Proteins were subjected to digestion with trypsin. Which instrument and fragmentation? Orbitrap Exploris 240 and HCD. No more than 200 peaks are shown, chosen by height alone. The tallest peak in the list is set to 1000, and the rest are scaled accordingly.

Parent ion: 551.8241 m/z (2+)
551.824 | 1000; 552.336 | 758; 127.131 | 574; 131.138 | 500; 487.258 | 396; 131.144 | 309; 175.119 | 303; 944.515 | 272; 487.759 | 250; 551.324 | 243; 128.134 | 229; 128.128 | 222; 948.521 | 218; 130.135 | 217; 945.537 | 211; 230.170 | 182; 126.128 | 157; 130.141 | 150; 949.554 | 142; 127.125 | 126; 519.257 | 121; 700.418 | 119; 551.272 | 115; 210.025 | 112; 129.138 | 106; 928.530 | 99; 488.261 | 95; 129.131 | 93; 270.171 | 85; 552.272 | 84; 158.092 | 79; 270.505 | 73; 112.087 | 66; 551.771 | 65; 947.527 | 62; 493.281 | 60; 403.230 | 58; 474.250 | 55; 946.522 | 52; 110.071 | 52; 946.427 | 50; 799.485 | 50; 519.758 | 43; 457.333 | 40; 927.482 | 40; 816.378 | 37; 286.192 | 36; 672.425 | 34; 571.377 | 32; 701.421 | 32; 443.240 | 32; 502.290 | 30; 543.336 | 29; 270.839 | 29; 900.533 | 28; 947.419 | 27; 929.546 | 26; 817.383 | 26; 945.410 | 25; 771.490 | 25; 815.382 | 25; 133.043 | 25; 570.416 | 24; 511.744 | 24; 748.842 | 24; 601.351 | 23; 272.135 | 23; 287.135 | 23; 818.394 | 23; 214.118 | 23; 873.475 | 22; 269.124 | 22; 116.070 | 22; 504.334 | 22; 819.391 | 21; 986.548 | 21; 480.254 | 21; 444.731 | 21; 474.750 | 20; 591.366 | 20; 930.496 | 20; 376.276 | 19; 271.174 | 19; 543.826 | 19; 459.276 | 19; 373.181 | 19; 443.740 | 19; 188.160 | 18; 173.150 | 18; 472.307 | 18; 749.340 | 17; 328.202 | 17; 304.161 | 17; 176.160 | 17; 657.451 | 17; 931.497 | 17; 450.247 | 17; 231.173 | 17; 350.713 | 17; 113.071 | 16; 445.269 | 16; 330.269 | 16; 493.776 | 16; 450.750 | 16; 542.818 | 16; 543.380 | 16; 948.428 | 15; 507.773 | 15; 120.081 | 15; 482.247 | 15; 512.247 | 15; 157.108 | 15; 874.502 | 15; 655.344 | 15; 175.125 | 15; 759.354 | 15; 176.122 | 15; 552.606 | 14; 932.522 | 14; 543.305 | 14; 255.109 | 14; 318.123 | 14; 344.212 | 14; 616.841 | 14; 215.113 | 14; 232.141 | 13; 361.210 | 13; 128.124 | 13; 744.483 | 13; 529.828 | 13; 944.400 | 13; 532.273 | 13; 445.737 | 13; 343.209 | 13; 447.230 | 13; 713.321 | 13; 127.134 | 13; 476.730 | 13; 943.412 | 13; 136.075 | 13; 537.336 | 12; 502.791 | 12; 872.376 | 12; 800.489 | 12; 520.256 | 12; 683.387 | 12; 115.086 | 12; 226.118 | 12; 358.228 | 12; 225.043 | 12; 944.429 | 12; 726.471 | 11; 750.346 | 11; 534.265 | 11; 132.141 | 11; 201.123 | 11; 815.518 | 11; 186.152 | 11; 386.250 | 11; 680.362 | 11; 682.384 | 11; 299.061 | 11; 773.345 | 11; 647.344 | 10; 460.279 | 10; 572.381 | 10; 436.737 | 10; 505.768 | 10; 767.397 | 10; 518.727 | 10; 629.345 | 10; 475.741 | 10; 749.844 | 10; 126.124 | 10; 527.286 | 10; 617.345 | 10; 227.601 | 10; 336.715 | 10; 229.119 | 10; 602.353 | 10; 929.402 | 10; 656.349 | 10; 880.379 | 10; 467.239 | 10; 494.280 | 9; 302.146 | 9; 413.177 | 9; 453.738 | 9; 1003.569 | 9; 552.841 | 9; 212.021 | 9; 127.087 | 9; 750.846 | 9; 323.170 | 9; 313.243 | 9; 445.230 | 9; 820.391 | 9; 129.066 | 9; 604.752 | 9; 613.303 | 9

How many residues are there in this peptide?
It has 7 residues.

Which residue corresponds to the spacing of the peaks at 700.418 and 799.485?
The residue mass of valine (V) is 99.068, which matches the gap of 99.067.

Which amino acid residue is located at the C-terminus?
Arginine, i.e. R.

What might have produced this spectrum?
VNK[TMT6plex]EVER
Assignment confidence: 99%
Alternatives: none found

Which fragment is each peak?
551.824 prec 2+
127.131 tag reporter
131.138 tag reporter
131.144 tag reporter
175.119 y1
128.134 tag reporter
128.128 tag reporter
130.135 tag reporter
230.170 whole tag
126.128 tag reporter
130.141 tag reporter
127.125 tag reporter
700.418 b4
129.138 tag reporter
928.530 b6
129.131 tag reporter
158.092 y1-NH3
112.087 imm R-NH3
493.281 y6-H2O 2+
403.230 y3
799.485 b5
672.425 a4
571.377 b3
701.421 b4 isotope
502.290 y6 2+
900.533 a6
771.490 a5
601.351 internal-NK[TMT6plex]E
287.135 y2-NH3
214.118 b2
986.548 y6-NH3
304.161 y2
231.173 whole tag isotope
350.713 b4 2+
445.269 y5 2+
493.776 y6-NH3 2+
542.818 prec-H2O 2+
543.380 a3
157.108 y1-H2O
176.122 y1 isotope
128.124 tag reporter
532.273 y4
127.134 tag reporter
502.791 y6 2+ isotope
800.489 b5 isotope
683.387 b4-NH3
132.141 tag reporter isotope
572.381 b3 isotope
126.124 tag reporter
602.353 internal-NK[TMT6plex]E isotope
494.280 y6-NH3 2+ isotope
1003.569 y6

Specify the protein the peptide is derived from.
Glutamine amidotransferase-like class 1 domain-containing protein 3, mitochondrial (Gatd3, Q9D172), residues 153 to 159.

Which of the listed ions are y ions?
y1, y2, y3, y4, y5 and y6.